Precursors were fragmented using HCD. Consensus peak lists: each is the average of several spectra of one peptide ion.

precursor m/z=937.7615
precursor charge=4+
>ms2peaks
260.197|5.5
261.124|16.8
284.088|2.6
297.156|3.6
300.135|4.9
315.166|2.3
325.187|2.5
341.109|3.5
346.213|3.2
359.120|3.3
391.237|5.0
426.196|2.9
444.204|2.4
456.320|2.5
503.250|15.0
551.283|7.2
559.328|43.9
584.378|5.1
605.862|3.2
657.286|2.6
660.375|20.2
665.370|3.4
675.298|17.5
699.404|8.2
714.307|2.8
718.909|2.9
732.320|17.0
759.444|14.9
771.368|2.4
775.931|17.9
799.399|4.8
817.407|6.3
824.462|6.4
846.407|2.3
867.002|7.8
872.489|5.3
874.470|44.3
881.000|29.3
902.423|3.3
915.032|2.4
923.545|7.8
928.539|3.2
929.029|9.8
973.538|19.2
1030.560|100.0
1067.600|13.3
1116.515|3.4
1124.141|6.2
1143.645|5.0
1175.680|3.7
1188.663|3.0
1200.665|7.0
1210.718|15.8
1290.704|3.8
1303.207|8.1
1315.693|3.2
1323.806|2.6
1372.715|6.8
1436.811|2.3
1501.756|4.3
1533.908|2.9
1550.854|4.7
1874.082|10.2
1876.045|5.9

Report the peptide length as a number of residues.
Length: 35 residues.

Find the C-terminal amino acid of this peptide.
Lysine (K).

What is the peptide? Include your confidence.
KITLQN(+0.98)GKLNVPENPIIPYIEGDGIGVDVTPAMLK (prob. 95%)

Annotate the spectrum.
y2 at 260.197; y3 at 391.237; y5 at 559.328; y6 at 660.375; y7 at 759.444; y8 at 874.470; y9 at 973.538; y10 at 1030.560; y11 at 1143.645; y12 at 1200.665; y13 at 1315.693; y14 at 1372.715; y15 at 1501.756; b4 at 456.320; b5 at 584.378; b6 at 699.404; b11 at 1210.718; b11++ at 605.862; b13 at 1436.811; b13++ at 718.909; b14 at 1550.854; b14++ at 775.931; b15++ at 824.462; b16++ at 881.000; b17 at 1874.082; b19++ at 1067.600; b20++ at 1124.141; b21++ at 1188.663; b24++ at 1303.207; b16-NH3++ at 872.489; b17-H2O++ at 928.539; b17-NH3++ at 929.029; PY internal at 261.124; PAM internal at 300.135; NPI internal at 325.187; EGDG internal at 359.120; PYIE internal at 503.250; PENPI internal at 551.283; PYIEGD internal at 675.298

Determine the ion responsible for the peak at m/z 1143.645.
At m/z 1143.645: y11, corresponding to the last 11 residues (IGVDVTPAMLK), charge 1+.

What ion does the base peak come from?
The peak at m/z 1030.560 is the ion y10, which here means the last 10 residues (GVDVTPAMLK), charge 1+.

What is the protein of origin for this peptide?
Isocitrate dehydrogenase [NADP] (icd, P08200), residues 13 to 47.

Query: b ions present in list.
b4, b5, b6, b11, b13, b14, b15, b16, b17, b19, b20, b21 and b24.